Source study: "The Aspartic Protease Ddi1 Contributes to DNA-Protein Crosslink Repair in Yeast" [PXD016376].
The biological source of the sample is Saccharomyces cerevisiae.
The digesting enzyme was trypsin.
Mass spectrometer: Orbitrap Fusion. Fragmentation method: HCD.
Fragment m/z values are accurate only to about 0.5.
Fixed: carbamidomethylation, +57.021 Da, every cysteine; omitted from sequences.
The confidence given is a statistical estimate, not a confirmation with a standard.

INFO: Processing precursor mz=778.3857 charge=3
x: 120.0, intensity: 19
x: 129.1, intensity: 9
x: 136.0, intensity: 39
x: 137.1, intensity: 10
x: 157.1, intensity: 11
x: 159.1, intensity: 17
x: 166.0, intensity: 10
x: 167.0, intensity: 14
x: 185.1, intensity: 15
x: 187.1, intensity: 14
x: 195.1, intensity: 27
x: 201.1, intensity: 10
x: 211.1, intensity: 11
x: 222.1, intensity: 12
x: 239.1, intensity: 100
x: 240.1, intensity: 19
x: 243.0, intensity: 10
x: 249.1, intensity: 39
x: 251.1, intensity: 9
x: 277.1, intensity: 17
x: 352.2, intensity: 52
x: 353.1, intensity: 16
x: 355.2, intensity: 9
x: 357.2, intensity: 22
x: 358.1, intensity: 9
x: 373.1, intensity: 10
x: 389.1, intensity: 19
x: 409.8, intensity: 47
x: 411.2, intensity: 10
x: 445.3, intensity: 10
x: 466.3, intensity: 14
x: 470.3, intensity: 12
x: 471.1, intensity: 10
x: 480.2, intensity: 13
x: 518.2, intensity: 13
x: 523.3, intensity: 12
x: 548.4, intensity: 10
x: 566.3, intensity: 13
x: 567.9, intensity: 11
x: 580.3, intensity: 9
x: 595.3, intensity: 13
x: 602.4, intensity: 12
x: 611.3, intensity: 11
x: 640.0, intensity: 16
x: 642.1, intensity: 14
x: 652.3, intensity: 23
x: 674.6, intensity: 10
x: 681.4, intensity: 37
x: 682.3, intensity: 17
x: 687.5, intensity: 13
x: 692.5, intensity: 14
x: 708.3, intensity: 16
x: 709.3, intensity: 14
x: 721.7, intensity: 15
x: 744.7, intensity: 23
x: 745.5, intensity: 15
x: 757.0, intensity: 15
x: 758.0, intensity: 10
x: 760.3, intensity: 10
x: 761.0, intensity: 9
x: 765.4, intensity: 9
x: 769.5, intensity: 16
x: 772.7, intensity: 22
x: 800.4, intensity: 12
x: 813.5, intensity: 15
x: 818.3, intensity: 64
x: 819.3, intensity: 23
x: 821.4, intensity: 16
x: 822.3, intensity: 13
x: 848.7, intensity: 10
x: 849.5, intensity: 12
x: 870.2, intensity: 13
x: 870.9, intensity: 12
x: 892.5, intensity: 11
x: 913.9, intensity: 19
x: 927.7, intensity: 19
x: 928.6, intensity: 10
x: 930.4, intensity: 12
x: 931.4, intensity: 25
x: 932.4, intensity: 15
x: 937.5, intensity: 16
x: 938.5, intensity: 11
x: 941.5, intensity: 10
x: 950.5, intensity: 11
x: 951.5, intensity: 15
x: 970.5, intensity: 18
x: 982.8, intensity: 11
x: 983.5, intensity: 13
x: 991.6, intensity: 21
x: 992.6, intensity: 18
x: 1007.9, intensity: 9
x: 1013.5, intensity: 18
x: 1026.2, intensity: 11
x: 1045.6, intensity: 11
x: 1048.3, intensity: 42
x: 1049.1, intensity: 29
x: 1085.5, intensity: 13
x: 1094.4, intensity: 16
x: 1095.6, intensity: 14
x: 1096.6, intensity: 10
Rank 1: THLQDLIETTSYIHYEGFR[Label:13C(6)15N(4)] [secure]
Share of listed intensity explained: 43% | Cleavages seen: 14 of 18 | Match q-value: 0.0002 | Organism: Saccharomyces cerevisiae | Observed mass: 2332.135 Da | Order not fixed by the main ion series: T1-H2, T9-S11, G17-F18
Fragment ions:
185.1	y1
389.1	y3
518.2	y4
681.4	y5
818.3	y6
409.8	y6^2+
931.4	y7
1094.4	y8
692.5	y11^2+
757.0	y12^2+
813.5	y13^2+
870.2	y14^2+
991.6	y16^2+
1048.3	y17^2+
239.1	b2
352.2	b3
480.2	b4
595.3	b5
708.3	b6
821.4	b7
411.2	b7^2+
950.5	b8
167.0	y1-H2O or y2^2+
120.0	imm(F)
136.0	imm(Y)
353.1	b3 13C
682.3	y5 13C
819.3	y6 13C
1095.6	y8 13C